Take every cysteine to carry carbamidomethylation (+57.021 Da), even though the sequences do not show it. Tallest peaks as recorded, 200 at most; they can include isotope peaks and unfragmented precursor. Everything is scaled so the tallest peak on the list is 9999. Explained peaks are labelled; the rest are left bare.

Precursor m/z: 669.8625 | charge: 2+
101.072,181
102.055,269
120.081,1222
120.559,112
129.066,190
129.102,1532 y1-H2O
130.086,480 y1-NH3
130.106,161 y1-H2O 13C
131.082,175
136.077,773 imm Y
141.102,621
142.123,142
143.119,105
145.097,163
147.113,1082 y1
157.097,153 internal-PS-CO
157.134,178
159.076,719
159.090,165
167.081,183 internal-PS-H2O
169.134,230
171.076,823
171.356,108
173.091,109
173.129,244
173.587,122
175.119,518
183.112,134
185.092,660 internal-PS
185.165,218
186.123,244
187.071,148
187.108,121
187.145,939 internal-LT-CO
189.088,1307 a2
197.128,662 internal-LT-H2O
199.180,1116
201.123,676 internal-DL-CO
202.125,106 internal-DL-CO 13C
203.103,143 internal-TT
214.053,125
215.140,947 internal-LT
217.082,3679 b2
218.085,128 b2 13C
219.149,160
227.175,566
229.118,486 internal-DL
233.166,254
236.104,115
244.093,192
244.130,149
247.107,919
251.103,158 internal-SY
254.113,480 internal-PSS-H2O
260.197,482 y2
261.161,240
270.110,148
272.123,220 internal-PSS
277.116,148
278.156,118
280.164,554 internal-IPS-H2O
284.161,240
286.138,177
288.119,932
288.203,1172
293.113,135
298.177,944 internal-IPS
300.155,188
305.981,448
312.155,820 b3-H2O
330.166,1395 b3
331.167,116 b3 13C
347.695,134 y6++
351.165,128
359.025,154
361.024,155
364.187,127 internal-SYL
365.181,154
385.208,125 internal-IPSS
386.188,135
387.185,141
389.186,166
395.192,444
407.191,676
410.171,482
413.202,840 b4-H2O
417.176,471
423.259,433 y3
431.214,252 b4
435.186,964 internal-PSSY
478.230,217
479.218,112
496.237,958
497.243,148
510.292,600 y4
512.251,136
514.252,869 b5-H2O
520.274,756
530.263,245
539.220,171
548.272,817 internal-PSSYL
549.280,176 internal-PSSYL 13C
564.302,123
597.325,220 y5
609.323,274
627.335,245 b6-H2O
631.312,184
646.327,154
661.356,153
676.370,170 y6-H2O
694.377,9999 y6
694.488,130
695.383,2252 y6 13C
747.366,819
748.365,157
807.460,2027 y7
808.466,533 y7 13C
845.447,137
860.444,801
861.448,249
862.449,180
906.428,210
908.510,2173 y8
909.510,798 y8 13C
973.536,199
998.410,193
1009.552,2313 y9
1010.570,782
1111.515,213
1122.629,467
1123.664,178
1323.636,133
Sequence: TDLTTIPSSYLK
Confidence in the match: very strong, 99%
Also possible: none in contention
PTMs: none | Calculated monoisotopic mass: 1337.7078 Da | Bond coverage: 10 of 11 | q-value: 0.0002 | Taxon: Clostridioides difficile

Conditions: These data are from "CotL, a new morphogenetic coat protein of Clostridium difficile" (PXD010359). The analysed material came from Clostridioides difficile 630. The sample: strain: 630; material: spores; extract: total spore proteins, urea 8 M. Proteins were proteolysed with trypsin. Which instrument and fragmentation? Q Exactive HF and HCD.